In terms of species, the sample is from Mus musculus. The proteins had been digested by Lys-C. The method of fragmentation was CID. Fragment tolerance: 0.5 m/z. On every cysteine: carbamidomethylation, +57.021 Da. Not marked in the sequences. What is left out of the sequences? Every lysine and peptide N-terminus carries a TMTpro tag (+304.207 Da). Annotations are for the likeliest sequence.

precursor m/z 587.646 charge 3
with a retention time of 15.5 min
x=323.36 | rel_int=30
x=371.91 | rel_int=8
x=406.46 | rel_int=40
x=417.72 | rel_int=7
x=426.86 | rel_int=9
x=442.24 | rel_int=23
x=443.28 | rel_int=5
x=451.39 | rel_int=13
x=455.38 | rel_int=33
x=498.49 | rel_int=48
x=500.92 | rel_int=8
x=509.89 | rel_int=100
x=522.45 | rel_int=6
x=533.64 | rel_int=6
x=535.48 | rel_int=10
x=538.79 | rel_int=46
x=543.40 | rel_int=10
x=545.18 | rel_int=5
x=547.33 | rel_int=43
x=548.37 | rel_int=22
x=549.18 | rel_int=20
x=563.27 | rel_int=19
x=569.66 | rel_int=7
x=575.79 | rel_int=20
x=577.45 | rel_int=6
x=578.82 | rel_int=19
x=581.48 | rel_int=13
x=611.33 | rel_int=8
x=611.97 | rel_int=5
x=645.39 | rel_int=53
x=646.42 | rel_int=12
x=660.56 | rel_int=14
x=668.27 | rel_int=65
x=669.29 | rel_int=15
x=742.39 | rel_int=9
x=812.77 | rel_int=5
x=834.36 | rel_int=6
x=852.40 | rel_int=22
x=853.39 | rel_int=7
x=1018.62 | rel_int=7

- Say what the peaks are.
  451.39 [y1], 548.37 [y2], 645.39 [y3], 323.36 [y3²⁺], 455.38 [y5²⁺], 547.33 [y7²⁺], 611.97 [y8²⁺], 660.56 [y9²⁺], 442.24 [b1], 668.27 [b3], 852.40 [b5], 426.86 [b5²⁺], 406.46 [y5-H3PO4²⁺], 563.27 [y8-H3PO4²⁺], 611.33 [y9-H3PO4²⁺], 834.36 [b5-H2O], 417.72 [b5-H2O²⁺], 1018.62 [b7-H3PO4], 509.89 [b7-H3PO4²⁺], 498.49 [y7-H3PO4²⁺ or y6²⁺], 443.28 [b1 13C], 646.42 [y3 13C], 669.29 [b3 13C], 853.39 [b5 13C]

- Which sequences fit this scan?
  HPEPSPS(+79.97)PPK - almost certain

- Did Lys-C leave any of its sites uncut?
  Zero.

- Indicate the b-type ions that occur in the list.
  b1, b3 and b5.

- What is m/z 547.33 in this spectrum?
  At m/z 547.33 the ion is y7²⁺, which denotes the last 7 residues (PSPSPPK), charge 2+.

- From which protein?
  USP6 N-terminal-like protein (Usp6nl, Q80XC3), residues 578 to 587.